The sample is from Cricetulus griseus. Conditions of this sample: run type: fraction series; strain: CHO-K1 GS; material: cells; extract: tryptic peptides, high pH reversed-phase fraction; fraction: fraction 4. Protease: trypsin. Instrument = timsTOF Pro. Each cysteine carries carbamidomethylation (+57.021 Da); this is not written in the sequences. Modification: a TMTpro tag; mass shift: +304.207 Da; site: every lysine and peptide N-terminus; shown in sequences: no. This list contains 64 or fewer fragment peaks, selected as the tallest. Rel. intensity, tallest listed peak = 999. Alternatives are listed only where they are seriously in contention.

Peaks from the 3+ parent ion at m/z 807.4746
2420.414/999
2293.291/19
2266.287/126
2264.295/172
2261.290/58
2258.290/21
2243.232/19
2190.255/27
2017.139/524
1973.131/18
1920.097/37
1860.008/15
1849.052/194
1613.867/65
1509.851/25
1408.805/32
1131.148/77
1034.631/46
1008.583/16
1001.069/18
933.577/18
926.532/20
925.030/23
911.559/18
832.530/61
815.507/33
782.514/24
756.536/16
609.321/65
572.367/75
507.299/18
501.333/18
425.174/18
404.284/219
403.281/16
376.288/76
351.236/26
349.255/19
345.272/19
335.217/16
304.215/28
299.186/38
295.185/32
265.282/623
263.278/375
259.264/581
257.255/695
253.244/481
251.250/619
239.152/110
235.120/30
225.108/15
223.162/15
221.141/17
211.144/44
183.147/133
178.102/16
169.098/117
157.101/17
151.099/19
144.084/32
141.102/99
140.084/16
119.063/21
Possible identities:
1. VPAPLETFQVTTPQRK [99%]
Modifications: only the fixed ones
Formula: C98[13C]14H184N24[15N]4O30
Calculated monoisotopic mass: 2419.4084 Da
Precursor mass error: -2.7 ppm
Matched intensity: 33%
Bond coverage: 10 of 15
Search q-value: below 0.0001
Measured neutral mass: 2419.402 Da
Order taken from the database: P4-L5, F8-V10, P13-Q14, R15-K16
What each peak is:
mz,ion
304.215,y2++
376.288,a1
404.284,b1
501.333,b2
572.367,b3
782.514,b5
815.507,y4-NH3
832.530,y4
911.559,b6
925.030,y13++
933.577,y5
1034.631,y6
1408.805,y9
1509.851,y10
1849.052,y13
1920.097,y14
2017.139,y15
2420.414,prec